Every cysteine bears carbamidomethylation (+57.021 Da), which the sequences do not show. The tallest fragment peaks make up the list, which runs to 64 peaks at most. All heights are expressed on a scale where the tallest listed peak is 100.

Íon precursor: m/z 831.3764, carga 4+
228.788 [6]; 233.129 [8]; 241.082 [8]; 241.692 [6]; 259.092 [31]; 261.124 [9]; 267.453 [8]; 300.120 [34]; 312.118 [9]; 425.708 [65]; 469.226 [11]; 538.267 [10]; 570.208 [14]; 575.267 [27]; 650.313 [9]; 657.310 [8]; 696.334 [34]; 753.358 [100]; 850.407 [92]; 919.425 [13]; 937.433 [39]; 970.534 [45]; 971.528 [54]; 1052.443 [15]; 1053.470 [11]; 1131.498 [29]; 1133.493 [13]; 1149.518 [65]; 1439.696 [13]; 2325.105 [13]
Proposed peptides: {"EAEEEFWQNQHPQPYIFPDSPGGTSFER": 0.90}
Modified residues: none
Chemical formula: C150H204N38O49
Calculated monoisotopic mass: 3321.4639 Da
Precursor error: +3.8 ppm
Explained intensity: 74%
Protein match: NADH dehydrogenase [ubiquinone] 1 beta subcomplex subunit 9 (Ndufb9, Q9CQJ8)
Location: 66-93
Species: Mus musculus
Fragment assignments: [(241.082, "internal-EE-H2O"), (259.092, "internal-EE"), (261.124, "y4-NH3^2"), (300.120, "internal-PDS"), (312.118, "b3-H2O"), (425.708, "y8^2"), (469.226, "y9^2"), (538.267, "y4"), (570.208, "b5-H2O"), (575.267, "y11^2"), (696.334, "y6"), (753.358, "y7"), (850.407, "y8"), (919.425, "y9-H2O"), (937.433, "y9"), (1131.498, "y11-H2O"), (1149.518, "y11")]

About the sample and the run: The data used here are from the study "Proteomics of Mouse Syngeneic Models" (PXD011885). Organism: Mus musculus. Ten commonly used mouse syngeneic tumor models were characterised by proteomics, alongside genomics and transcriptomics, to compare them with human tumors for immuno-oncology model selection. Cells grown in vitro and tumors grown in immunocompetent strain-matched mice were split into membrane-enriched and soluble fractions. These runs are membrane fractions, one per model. The sample: strain: A20; tumor type: B cell lymphoma; extract: membrane-enriched fraction. Proteolysis was carried out with trypsin. Data were collected with HCD fragmentation on Q Exactive.